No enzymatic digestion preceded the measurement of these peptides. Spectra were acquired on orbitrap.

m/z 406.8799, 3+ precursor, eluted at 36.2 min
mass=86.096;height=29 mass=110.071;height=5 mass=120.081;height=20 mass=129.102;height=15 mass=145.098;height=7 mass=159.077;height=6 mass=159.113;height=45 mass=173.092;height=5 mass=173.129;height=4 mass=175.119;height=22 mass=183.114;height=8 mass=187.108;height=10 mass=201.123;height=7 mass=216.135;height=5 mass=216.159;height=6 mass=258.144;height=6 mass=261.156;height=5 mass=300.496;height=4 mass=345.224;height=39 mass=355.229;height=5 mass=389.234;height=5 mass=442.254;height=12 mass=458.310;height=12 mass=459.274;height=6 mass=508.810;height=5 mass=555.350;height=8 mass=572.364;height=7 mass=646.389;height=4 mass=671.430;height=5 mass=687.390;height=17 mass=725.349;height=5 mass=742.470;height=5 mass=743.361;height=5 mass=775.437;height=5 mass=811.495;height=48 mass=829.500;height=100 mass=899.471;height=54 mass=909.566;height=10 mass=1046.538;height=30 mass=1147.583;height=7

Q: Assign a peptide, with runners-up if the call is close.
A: ATFPDQEVRR, probability 99%

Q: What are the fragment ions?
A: immonium F = 120.081, a2+ = 145.098, b2+ = 173.092, y1+ = 175.119, y7+++ = 300.496, y5+ = 687.390, y7+ = 899.471, y8+ = 1046.538, y9+ = 1147.583